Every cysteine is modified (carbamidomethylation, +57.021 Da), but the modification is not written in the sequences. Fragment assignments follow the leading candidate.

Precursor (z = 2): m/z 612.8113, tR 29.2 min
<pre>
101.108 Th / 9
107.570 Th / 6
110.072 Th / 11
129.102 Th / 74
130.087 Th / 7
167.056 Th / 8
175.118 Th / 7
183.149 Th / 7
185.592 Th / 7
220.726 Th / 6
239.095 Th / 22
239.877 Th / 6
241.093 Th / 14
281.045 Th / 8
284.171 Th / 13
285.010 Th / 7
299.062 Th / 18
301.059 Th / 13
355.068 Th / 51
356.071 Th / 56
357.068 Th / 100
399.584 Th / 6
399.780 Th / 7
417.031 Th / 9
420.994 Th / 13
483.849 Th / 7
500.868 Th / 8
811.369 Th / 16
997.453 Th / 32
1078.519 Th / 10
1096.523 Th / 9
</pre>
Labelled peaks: 284.171 is y2 +HK, 811.369 is y6, 997.453 is y7 +W, 1096.523 is y8 +V, 1078.519 is b8, 129.102 is y1-H2O, 130.087 is y1-NH3, 101.108 is a1, 110.072 is immonium H
Candidates:
1. KVWSNYYHK: firm, 99%
Calculated mass: 1223.6087 Da
Error: -0.6 ppm
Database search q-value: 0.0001
Source protein: Lactococcin 972 family bacteriocin (BATR1942_20265, A0ABN3ZK52)
Residues: 74-82
Taxon: Bacillus atrophaeus
Order not fixed by the main ion series: S4-Y7

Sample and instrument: Material from Bacillus atrophaeus ATCC 9372 was analysed. Cleavage enzyme: trypsin. Instrument used: Q Exactive HF.